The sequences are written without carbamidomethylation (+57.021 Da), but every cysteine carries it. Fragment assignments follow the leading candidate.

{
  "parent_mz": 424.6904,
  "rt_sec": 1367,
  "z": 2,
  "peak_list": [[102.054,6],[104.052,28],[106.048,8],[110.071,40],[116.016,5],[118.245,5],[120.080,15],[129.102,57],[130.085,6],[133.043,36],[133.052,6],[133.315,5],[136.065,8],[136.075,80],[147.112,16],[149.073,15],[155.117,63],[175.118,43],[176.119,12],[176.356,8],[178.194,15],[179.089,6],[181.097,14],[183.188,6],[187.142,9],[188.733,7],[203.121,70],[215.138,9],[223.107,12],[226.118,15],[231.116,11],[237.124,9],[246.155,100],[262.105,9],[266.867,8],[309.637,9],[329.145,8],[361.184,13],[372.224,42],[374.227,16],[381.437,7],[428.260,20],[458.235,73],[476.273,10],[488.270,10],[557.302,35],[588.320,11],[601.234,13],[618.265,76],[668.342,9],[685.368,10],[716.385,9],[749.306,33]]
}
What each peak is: y1 +R 175.118; y2 +A 246.155; y3 +D 361.184; y4 +P 458.235; y5 +C 618.265; y5^2 309.637; y6 +M 749.306; b2 +VM 231.116; y5-NH3 601.234; a2 203.121; immonium M 104.052; immonium C(cam) 133.043; y1 M+1 176.119
Best hit: VMCPDAR (confident)
Modified residues: only the fixed ones
Calculated monoisotopic mass: 847.3680 Da
Share of listed intensity explained: 44%
Backbone bonds with an ion: 6 of 6
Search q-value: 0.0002
Species: Homo sapiens
Measured neutral mass: 847.366 Da

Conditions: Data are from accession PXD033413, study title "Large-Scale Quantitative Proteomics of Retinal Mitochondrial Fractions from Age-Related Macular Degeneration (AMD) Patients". Sample from Homo sapiens. Experimental condition: material: retinal pigment epithelium, organelle-enriched fraction; clinical group: no AMD (Minnesota Grading System stage 1). Enzyme used for proteolysis: trypsin. Source instrument: Orbitrap Fusion Lumos.